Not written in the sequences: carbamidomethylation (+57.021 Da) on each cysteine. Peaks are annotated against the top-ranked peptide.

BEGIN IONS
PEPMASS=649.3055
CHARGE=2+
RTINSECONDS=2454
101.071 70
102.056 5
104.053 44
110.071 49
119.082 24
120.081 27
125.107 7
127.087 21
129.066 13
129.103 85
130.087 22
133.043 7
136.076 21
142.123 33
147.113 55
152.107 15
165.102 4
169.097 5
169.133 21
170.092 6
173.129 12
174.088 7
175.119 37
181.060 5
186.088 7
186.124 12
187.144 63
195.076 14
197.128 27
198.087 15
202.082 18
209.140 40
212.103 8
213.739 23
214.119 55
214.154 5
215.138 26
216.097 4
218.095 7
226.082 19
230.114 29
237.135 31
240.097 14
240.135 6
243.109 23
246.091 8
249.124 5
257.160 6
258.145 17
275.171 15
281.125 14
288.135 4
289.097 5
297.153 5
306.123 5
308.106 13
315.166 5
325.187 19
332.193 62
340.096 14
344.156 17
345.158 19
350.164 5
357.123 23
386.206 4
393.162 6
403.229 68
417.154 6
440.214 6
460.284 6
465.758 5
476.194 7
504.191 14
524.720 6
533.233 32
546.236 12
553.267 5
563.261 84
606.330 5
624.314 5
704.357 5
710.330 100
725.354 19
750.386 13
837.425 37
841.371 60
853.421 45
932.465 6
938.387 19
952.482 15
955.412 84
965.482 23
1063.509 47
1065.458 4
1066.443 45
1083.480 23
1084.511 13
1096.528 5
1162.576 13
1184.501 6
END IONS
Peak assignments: y1 (147.11); y2 (275.17); y3 (332.19); y4 (403.23); y5 (563.26); y6 (710.33); y7 (841.37); y8 (955.41); y9 (1083.48); b2 (215.14); y1-H2O (129.10); y1-NH3 (130.09); y2-H2O (257.16); y2-NH3 (258.15); y3-NH3 (315.17); y4-NH3 (386.21); y5-NH3 (546.24); y8-NH3 (938.39); y9-NH3 (1066.44); b2-H2O (197.13); b3-H2O (325.19); b4-NH3 (440.21); a2 (187.14); internal AG (129.07); internal GQ (186.09); internal TQ-H2O (212.10); internal NM-CO (218.10); internal TQ (230.11); internal QN (243.11); internal NM (246.09); internal CAG (289.10); internal FC (308.11); internal TQN (344.16); internal NMF (393.16); internal CAGQ (417.15); imm Q (101.07); imm M (104.05); imm F (120.08); imm C(cam) (133.04)
What it could be:
  LTQNMFCAGQK	confident, 99%
Chemical formula: C54H88N16O17S2 | Calculated mass: 1296.5955 Da | Matched intensity: 56% | Cleavages seen: 9 of 10 | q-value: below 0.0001 | Protein's organism: Dreissena polymorpha | Precursor neutral mass: 1296.596 Da

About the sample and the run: The biological material was derived from Dreissena polymorpha. The enzyme used for digestion was trypsin. The measurements were made on Q Exactive.